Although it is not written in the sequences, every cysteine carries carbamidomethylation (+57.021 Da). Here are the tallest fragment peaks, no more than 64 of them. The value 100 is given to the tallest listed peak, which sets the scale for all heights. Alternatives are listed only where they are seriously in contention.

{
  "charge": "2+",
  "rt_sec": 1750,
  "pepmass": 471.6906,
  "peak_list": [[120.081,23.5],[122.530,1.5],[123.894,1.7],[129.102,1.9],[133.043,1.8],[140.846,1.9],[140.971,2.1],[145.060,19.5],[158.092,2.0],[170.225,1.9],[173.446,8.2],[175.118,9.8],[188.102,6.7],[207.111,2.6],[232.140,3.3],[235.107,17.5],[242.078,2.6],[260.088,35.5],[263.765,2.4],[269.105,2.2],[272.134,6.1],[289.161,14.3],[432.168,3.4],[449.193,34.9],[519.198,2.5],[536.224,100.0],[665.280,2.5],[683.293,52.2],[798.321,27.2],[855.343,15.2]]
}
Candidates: {"SGDFSCGGR": "very strong, 99%"}
Theoretical neutral mass: 941.3661 Da
Error: +0.5 ppm
Share of listed intensity explained: 92%
Backbone bonds with an ion: 8 of 8
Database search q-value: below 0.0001
Annotated peaks: 536.224 is y5, 683.293 is y6, 260.088 is b3, 449.193 is y4, 798.321 is y7, 120.081 is imm F, 145.060 is b2, 235.107 is internal-FS, 855.343 is y8, 289.161 is y3, 175.118 is y1, 272.134 is y3-NH3, 432.168 is y4-NH3, 232.140 is y2, 207.111 is internal-FS-CO, 242.078 is b3-H2O, 519.198 is y5-NH3, 665.280 is y6-H2O, 158.092 is y1-NH3, 133.043 is imm C(cam)

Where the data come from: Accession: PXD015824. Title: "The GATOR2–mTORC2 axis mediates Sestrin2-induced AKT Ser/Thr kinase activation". The sample is from Homo sapiens. The sample: strain: HepG2; material: cell lysate; extract: anti-Flag pull-down; time: 24 h after adenovirus. Digest: trypsin. Instrument: Orbitrap Fusion, HCD.